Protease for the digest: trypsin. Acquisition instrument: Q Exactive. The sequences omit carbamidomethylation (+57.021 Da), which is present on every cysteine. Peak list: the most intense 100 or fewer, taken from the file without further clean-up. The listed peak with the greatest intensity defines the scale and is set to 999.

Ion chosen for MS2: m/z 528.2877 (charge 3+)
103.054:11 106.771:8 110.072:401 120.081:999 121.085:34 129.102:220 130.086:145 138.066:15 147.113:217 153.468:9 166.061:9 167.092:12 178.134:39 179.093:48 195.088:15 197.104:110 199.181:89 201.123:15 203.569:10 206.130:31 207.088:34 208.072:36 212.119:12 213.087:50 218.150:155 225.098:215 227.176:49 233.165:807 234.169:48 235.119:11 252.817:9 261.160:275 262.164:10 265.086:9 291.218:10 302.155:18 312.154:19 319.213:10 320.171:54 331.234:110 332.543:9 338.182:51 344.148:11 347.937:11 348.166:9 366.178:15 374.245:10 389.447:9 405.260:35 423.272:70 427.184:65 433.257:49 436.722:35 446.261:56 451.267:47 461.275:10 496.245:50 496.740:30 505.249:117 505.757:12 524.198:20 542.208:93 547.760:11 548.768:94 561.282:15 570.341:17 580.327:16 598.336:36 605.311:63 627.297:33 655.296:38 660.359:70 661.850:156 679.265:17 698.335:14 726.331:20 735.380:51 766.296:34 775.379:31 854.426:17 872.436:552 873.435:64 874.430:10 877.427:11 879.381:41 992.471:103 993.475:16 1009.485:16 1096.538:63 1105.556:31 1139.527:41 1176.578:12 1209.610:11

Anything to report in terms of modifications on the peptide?
No reportable modification.

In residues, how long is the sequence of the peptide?
14 amino acid residues.

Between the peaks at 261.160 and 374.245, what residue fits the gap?
The gap comes to 113.085. The residue that fits is leucine or isoleucine (L/I), residue mass 113.084.

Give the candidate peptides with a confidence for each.
1) LFLLSHPDVDDLAK	almost certain, 99%

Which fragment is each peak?
ion	m/z
immonium H	110.072
immonium F	120.081
immonium F isotope	121.085
y1-H2O	129.102
y1-NH3	130.086
y1	147.113
internal SH-CO	197.104
internal LL-CO	199.181
y2-NH3	201.123
internal SH-H2O	207.088
internal PD	213.087
y2	218.150
internal SH	225.098
internal LL	227.176
a2	233.165
a2 isotope	234.169
internal HP	235.119
b2	261.160
b2 isotope	262.164
internal PDV	312.154
internal LSH-H2O	320.171
y3	331.234
internal LSH	338.182
b3	374.245
internal PDVD	427.184
y8 2+	436.722
y4	446.261
internal LLSH	451.267
internal FLLS	461.275
y9-H2O 2+	496.245
y9-NH3 2+	496.740
y9 2+	505.249
internal PDVDD	542.208
y10 2+	548.768
y5	561.282
y11 2+	605.311
internal PDVDDL	655.296
y6	660.359
y12 2+	661.850
y13 2+	735.380
y7	775.379
y8-H2O	854.426
y8	872.436
y8 isotope	873.435
y9-NH3	992.471
y9-NH3 isotope	993.475
y9	1009.485
y10	1096.538
y11	1209.610

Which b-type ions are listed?
b2 and b3.

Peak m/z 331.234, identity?
m/z 331.234 = y3; the last 3 residues (LAK), charge 1+.